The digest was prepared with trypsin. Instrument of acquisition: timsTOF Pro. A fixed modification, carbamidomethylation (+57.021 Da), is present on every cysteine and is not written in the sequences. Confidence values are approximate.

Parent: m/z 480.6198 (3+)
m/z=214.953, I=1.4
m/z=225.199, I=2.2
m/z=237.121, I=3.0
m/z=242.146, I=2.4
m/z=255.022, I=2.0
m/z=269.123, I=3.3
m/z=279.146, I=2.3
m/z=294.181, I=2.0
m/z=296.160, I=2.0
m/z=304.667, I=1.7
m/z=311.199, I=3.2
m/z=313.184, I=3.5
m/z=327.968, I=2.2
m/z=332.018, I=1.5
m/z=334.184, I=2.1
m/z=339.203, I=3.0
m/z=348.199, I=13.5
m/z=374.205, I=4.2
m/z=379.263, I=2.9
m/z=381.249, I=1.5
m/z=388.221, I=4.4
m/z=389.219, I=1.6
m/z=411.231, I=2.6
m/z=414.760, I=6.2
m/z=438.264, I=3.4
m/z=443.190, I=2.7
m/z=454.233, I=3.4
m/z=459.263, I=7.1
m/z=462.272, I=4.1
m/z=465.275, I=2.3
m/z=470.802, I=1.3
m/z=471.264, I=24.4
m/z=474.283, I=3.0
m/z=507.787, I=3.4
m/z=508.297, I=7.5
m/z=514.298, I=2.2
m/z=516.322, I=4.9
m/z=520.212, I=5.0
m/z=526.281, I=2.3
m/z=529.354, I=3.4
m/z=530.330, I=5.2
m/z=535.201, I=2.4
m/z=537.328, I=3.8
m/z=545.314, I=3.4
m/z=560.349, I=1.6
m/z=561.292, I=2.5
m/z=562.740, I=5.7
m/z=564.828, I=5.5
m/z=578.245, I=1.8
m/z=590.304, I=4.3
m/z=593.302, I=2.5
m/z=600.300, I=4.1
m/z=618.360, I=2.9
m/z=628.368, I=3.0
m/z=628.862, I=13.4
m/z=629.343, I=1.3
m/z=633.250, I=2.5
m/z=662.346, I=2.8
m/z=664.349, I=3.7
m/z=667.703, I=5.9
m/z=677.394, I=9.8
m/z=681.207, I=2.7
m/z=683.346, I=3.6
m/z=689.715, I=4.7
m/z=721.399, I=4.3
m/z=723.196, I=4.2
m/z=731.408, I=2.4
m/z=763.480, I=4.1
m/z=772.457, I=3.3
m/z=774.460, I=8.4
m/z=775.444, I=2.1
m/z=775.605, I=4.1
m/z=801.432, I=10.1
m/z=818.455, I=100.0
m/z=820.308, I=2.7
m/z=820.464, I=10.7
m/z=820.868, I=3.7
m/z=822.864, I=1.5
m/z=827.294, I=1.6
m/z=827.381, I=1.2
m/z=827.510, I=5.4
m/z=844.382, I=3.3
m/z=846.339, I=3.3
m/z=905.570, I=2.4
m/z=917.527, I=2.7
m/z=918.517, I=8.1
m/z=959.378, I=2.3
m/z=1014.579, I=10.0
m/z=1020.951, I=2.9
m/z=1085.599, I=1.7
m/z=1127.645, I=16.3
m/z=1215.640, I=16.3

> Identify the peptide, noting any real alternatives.
AIAGLPVPLHPGAAR
Certainty: 99%
Other candidates: nothing close

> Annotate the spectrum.
242.146	IAG internal
294.181	PVP internal
304.667	y6^2+
313.184	b4
348.199	PLH internal
374.205	y4
454.233	y5-NH3
459.263	y9^2+
471.264	y5
507.787	y10^2+
628.368	y13^2+
721.399	y7
801.432	y8-NH3
818.455	y8
917.527	y9
1014.579	y10
1127.645	y11

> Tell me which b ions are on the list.
b4.

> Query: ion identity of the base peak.
Peak at m/z 818.455, assigned y8: the last 8 residues (PLHPGAAR), charge 1+.

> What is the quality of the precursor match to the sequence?
The m/z should be 480.6209 in theory, so the error is -2.3 ppm.